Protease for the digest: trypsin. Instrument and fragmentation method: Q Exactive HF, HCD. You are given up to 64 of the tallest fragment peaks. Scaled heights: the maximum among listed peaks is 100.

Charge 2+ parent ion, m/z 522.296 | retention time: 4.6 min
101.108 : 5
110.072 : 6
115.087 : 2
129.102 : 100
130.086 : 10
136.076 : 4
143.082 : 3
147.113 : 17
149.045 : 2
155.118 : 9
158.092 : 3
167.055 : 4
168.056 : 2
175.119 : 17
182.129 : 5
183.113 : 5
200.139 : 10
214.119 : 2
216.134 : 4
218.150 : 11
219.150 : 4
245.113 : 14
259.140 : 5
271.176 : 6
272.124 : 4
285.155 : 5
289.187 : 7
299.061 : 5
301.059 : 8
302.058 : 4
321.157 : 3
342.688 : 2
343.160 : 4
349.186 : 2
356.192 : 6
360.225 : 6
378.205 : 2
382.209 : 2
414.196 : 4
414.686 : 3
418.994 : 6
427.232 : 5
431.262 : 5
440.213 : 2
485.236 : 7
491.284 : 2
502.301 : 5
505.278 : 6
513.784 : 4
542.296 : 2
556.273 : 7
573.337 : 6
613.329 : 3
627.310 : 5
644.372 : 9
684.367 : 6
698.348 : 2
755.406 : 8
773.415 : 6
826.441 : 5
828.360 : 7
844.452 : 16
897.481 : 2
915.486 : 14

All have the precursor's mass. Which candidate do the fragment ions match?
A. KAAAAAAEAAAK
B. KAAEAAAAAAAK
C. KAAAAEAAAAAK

B. Matches (b and y ions) = 15 for A, 21 for B and 19 for C.

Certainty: 99%
Annotation: [(147.113, "y1"), (218.150, "y2"), (289.187, "y3"), (360.225, "y4"), (431.262, "y5"), (502.301, "y6"), (573.337, "y7"), (644.372, "y8"), (773.415, "y9"), (844.452, "y10"), (915.486, "y11"), (200.139, "b2"), (271.176, "b3"), (542.296, "b6"), (613.329, "b7"), (684.367, "b8"), (342.688, "b8^2+"), (755.406, "b9"), (378.205, "b9^2+"), (826.441, "b10"), (897.481, "b11"), (129.102, "y1-H2O"), (130.086, "y1-NH3"), (182.129, "b2-H2O"), (183.113, "b2-NH3"), (382.209, "b4-H2O"), (101.108, "a1"), (513.784, "prec-NH3^2+"), (214.119, "int(AAA)"), (272.124, "int(AAE)"), (285.155, "int(AAAA)"), (343.160, "int(AAEA)")]